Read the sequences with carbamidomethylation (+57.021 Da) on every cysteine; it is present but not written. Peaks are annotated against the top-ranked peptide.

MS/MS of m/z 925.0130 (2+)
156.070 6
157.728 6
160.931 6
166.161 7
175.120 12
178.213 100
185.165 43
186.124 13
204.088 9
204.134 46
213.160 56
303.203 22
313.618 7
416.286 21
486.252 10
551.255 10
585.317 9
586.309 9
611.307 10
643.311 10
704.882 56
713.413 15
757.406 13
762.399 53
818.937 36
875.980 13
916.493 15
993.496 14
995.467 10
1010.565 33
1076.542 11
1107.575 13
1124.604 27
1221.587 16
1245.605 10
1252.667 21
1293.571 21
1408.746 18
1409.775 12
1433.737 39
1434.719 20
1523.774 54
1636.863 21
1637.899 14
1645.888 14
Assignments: a2 at 185.165, y2-H2O at 186.124, y2 at 204.134, b2 at 213.160, y3 at 303.203, y4 at 416.286, PEDLVG internal at 611.307, y13²⁺ at 704.882, y7 at 757.406, y14²⁺ at 762.399, y15²⁺ at 818.937, parent-NH3²⁺ at 916.493, y9 at 1010.565, y10-NH3 at 1107.575, y10 at 1124.604, y11 at 1252.667, y13 at 1408.746, b13 at 1433.737, y14 at 1523.774, y15 at 1636.863, b15 at 1645.888
Top candidate: VLLDGVQNPRPEDLVGK (99%)
Molecular formula: C81H137N23O26
Precursor mass error: +0.5 ppm
Bonds covered: 10 of 16
Measured neutral mass: 1848.011 Da
Stretches of unproven order: V1-L2, G5-V6, P9-R10, P11-D13, G16-K17

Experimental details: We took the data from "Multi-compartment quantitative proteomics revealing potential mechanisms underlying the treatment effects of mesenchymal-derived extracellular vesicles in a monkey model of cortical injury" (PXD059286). The sample is from Macaca mulatta. Recorded for this sample: material: depleted plasma; health: cortical injury of primary motor cortex; time: 14 days after injury (before second infusion). Digestion of the proteins employed trypsin. Acquisition: HCD on Orbitrap Fusion Lumos.